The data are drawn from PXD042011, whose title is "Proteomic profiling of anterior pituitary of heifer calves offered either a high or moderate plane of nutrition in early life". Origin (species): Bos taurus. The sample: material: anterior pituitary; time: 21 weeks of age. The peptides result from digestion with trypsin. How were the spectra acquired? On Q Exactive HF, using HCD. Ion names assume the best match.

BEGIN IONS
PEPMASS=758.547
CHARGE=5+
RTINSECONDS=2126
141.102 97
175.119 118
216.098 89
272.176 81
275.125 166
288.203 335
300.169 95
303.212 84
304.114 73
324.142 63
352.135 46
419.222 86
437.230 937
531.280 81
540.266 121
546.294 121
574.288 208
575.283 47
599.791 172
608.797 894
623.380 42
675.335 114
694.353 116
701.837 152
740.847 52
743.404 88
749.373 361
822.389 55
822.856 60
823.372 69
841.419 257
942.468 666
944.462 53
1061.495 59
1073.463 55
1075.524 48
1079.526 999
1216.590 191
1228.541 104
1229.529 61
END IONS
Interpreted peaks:
175.119,y1
303.212,y2
743.404,y6
216.098,b2
Match: SQENWPQELQRHPEGQEAPGESEEDASPEVDKR
Certainty: 60%
Neutral mass: 3787.699 Da